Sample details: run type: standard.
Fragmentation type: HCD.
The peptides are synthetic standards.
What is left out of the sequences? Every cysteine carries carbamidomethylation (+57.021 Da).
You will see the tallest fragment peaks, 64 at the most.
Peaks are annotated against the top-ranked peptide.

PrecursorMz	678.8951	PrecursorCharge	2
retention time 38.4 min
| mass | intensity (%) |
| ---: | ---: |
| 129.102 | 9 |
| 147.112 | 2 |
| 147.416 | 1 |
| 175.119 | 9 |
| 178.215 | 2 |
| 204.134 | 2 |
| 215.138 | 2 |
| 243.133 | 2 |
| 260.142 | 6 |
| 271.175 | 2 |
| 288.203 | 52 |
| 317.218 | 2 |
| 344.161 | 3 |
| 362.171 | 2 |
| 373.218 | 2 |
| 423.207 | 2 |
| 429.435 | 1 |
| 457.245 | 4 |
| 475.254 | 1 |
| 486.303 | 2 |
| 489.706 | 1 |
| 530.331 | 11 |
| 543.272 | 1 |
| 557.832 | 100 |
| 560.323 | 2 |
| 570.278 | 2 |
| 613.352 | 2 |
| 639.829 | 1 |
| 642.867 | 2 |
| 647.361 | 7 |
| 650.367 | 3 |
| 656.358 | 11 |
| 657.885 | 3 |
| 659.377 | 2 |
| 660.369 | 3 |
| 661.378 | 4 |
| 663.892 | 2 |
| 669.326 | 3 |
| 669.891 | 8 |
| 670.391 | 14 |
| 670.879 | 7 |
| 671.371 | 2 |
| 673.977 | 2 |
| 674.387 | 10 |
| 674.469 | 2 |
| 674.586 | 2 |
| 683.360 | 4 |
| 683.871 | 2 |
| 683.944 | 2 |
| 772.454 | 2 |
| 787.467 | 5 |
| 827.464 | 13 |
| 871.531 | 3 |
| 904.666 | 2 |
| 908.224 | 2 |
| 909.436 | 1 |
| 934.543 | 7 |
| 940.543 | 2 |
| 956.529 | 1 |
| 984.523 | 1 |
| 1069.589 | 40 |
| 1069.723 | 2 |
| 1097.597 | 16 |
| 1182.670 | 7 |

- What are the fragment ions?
  175.119: y1, 288.203: y2, 530.331: y4, 659.377: y5, 772.454: y6, 871.531: y7, 557.832: y9²⁺, 243.133: b2, 827.464: b7, 940.543: b8, 1069.589: b9, 1182.670: b10, 271.175: y2-NH3, 613.352: y10-H2O²⁺, 215.138: a2, 669.891: precursor-H2O²⁺, 670.391: precursor-NH3²⁺

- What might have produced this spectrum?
  LESRVLELELR
P(correct): 99%

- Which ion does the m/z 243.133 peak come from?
  m/z 243.133 is assigned as b2, that is, the first 2 residues (LE), charge 1+.

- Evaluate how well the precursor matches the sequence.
  The error is -1.2 ppm relative to the theoretical m/z of 678.8959.

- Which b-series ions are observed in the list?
  b2, b7, b8, b9 and b10.

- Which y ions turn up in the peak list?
  y1, y2, y4, y5, y6, y7 and y9.